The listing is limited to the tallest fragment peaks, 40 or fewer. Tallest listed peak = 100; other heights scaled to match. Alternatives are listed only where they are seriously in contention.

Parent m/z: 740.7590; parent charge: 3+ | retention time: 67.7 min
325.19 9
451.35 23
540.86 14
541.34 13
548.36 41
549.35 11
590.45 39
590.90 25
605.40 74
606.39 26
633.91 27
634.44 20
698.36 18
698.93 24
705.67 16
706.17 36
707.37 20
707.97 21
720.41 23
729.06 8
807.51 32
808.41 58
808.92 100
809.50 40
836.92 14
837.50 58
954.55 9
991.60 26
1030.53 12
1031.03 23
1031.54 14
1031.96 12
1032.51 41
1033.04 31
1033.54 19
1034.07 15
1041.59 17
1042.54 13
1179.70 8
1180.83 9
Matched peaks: y1 at 451.35, y2 at 548.36, y3 at 605.40, y4 at 720.41, y5 at 807.51, y6 at 954.55, y7 at 1041.59, b8++ at 540.86, b9 at 1179.70, b9++ at 590.45, b10++ at 633.91, b13++ at 808.92, b14++ at 836.92, y2 isotope at 549.35, y3 isotope at 606.39, y7 isotope at 1042.54
Best candidate: [TMTpro]-RPAGSPPLVSFSDGPK[TMTpro] (confidence 99%)
Calculated monoisotopic mass: 2219.2559 Da
Bond coverage: 8 of 15
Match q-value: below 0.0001
Order not shown by the fragments: R1-L8

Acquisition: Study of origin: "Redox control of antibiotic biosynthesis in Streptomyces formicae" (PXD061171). Sample organism: Streptomyces formicae. The sample: material: whole-cell biomass; medium: SFM agar; time: 5 days growth. Digestion protease: trypsin. Mass spectrometer Orbitrap Eclipse, fragmentation CID. Fragment tolerance: 0.5 m/z.